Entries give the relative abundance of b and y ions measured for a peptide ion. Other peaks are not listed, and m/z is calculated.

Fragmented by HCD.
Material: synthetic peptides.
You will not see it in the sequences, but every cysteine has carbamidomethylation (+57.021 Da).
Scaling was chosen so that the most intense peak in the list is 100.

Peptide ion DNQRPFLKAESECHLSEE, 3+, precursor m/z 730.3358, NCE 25
148.060,38.89 [y1]
277.103,11.12 [y2]
364.135,22.23 [y3]
477.219,22.23 [y4]
535.791,50.00 [b9++]
600.312,72.21 [b10++]
708.349,22.23 [b12++]
758.358,27.79 [b6]
774.309,22.23 [y6]
856.894,88.93 [b14++]
871.442,72.21 [b7]
913.436,100.00 [b15++]
956.952,27.79 [b16++]
990.383,33.34 [y8]
1021.473,16.67 [b17++]
1119.426,22.23 [y9]
1190.463,16.67 [y10]

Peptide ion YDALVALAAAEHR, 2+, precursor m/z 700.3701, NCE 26
279.098,15.00 [b2]
312.178,11.00 [y2]
350.135,58.98 [b3]
419.730,2.00 [y8++]
441.220,8.00 [y3]
463.219,37.01 [b4]
469.264,7.00 [y9++]
512.258,18.01 [y4]
525.806,7.00 [y10++]
561.325,20.00 [y11++]
562.287,21.00 [b5]
583.295,35.01 [y5]
618.838,5.00 [y12++]
633.324,18.99 [b6]
654.332,60.01 [y6]
746.408,9.00 [b7]
767.416,46.00 [y7]
817.445,6.00 [b8]
838.453,100.00 [y8]
888.483,3.00 [b9]
937.521,49.00 [y9]
959.520,2.00 [b10]
1050.605,6.00 [y10]
1121.643,4.00 [y11]
1225.621,2.00 [b12]

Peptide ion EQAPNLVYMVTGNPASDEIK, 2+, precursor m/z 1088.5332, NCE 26
147.113,7.00 [y1]
258.108,15.00 [b2]
260.197,6.00 [y2]
329.146,18.01 [b3]
389.239,6.00 [y3]
504.266,6.00 [y4]
540.241,2.00 [b5]
591.298,13.00 [y5]
653.325,21.00 [b6]
662.336,1.00 [y6]
752.394,52.98 [b7]
759.388,54.98 [y7]
873.431,14.00 [y8]
915.457,22.00 [b8]
924.464,77.00 [y17++]
930.453,52.98 [y9]
959.983,25.00 [y18++]
1031.500,85.01 [y10]
1046.498,10.00 [b9]
1130.569,48.00 [y11]
1145.566,15.00 [b10]
1246.614,7.00 [b11]
1261.609,50.98 [y12]
1303.635,2.00 [b12]
1417.678,6.00 [b13]
1424.673,100.00 [y13]
1523.741,25.00 [y14]
1636.825,2.00 [y15]
1847.921,6.00 [y17]

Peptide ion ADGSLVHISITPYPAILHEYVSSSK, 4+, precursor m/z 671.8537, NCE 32
147.113,5.00 [y1]
187.071,30.00 [b2]
234.145,4.00 [y2]
244.093,4.00 [b3]
321.177,5.00 [y3]
331.125,2.00 [b4]
408.209,11.00 [y4]
440.730,1.00 [b9++]
444.238,4.00 [y12+++]
468.725,9.00 [y8++]
507.277,5.00 [y5]
525.267,7.00 [y9++]
530.944,6.00 [y14+++]
543.277,2.00 [b6]
547.796,3.00 [b11++]
564.626,3.00 [y15+++]
581.809,6.00 [y10++]
596.322,1.00 [b12++]
617.327,5.00 [y11++]
665.854,100.00 [y12++]
670.341,9.00 [y6]
680.336,5.00 [b7]
714.713,7.00 [y19+++]
747.385,12.00 [y13++]
747.735,2.00 [y20+++]
785.430,1.00 [y21+++]
793.420,5.00 [b8]
795.912,27.00 [y14++]
799.383,13.00 [y7]
814.441,1.00 [y22+++]
833.448,11.00 [y23+++]
846.436,10.00 [y15++]
871.790,5.00 [y24+++]
880.452,7.00 [b9]
936.442,23.00 [y8]
946.494,8.00 [y17++]
993.536,4.00 [b10]
1003.036,3.00 [y18++]
1049.526,15.00 [y9]
1071.565,3.00 [y19++]
1094.584,3.00 [b11]
1162.610,5.00 [y10]
1233.647,4.00 [y11]
1330.700,16.00 [y12]
1493.763,1.00 [y13]
1590.816,3.00 [y14]